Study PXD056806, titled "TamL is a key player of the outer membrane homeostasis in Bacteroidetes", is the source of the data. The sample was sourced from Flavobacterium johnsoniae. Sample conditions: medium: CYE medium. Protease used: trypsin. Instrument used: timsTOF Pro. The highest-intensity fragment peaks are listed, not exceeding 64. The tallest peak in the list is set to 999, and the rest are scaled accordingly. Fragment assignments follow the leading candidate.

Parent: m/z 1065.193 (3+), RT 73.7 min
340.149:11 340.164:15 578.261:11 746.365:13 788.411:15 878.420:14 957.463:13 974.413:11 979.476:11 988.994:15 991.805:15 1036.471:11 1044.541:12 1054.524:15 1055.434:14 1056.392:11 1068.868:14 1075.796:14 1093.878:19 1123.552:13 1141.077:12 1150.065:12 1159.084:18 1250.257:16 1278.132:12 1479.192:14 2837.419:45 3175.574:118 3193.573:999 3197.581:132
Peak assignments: y15++ at 788.411 | y24++ at 1278.132 | y27 +PAN at 2837.419 | b19++ at 1044.541 | b21++ +AS at 1123.552 | b22++ +A at 1159.084 | b3-NH3 at 340.149 | b18-NH3++ at 979.476 | b22-H2O++ at 1150.065 | precursor at 3193.573
Call: QLDPANSYNLSQTSVDKLLASAPGPDYNSK (confidence 60%) or another sequence or form (confidence 40%)
Precursor neutral mass: 3192.557 Da